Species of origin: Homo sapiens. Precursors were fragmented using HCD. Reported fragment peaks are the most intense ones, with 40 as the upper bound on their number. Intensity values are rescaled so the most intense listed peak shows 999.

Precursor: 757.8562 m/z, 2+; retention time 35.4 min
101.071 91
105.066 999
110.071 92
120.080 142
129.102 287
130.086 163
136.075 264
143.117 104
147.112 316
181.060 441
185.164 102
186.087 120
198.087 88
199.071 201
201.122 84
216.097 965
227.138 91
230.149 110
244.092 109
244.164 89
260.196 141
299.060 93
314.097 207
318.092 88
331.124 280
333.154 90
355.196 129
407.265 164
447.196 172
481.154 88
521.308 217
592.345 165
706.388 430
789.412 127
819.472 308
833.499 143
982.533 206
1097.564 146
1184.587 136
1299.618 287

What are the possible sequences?
SQDSDYINANFIK
Probability: 99%

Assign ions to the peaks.
Q immonium	101.071
F immonium	120.080
y1-H2O+	129.102
y1-NH3+	130.086
Y immonium	136.075
y1+	147.112
NA internal	186.087
b2-H2O+	198.087
b2-NH3+	199.071
b2+	216.097
QD internal	244.092
y2+	260.196
b3-NH3+	314.097
DSD internal	318.092
b3+	331.124
ANF internal	333.154
y3+	407.265
NANF internal	447.196
DSDY internal	481.154
y4+	521.308
y5+	592.345
y6+	706.388
y7+	819.472
y8+	982.533
y9+	1097.564
y10+	1184.587
y11+	1299.618

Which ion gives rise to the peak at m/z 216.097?
mz=216.097; ion=b2+; description=the first 2 residues (SQ), charge 1+

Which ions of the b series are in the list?
b2 and b3.